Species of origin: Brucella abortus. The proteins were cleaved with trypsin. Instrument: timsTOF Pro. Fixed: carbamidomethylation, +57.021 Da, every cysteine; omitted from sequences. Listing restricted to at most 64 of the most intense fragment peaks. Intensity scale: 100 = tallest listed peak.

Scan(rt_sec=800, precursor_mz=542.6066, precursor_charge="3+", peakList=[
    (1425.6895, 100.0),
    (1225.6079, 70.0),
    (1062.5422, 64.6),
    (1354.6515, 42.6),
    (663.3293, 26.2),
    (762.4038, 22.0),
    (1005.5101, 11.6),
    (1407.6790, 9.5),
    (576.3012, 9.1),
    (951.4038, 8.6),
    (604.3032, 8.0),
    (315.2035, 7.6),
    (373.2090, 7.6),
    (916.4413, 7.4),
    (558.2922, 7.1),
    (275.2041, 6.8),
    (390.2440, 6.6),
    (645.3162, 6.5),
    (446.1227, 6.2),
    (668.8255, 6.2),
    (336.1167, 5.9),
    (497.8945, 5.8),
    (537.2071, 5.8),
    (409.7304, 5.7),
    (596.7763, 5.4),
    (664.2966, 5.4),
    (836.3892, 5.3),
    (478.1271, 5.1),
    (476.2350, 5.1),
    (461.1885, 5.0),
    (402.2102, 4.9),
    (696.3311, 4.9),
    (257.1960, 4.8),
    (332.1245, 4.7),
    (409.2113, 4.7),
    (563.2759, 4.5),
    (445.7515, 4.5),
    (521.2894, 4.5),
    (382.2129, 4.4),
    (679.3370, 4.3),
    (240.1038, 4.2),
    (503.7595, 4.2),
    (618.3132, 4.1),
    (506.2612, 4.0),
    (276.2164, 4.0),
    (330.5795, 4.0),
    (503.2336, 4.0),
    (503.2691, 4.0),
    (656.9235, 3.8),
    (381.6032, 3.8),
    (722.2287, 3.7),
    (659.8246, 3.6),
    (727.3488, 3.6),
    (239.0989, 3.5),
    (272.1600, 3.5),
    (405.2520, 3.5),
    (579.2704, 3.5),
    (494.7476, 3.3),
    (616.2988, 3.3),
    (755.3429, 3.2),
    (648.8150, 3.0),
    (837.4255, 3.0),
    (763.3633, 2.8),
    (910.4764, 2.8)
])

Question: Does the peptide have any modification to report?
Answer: No reportable modification.

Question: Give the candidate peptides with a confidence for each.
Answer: SLAEYGDKVSADDKK
Est. probability: 0.99

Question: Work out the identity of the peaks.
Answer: y2-H2O = 257.1960; b3 = 272.1600; y2 = 275.2041; internal-KVS = 315.2035; internal-YGD = 336.1167; y3-NH3 = 373.2090; y8++ = 445.7515; y9-NH3++ = 494.7476; y9++ = 503.2691; y5-H2O = 558.2922; y5 = 576.3012; y11-H2O++ = 604.3032; y6-H2O = 645.3162; y6 = 663.3293; y12-H2O++ = 668.8255; y7 = 762.4038; y9 = 1005.5101; y10 = 1062.5422; y11 = 1225.6079; y12 = 1354.6515; y13-H2O = 1407.6790; y13 = 1425.6895

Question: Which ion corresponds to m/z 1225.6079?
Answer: It is y11 at m/z 1225.6079: the last 11 residues (YGDKVSADDKK), charge 1+.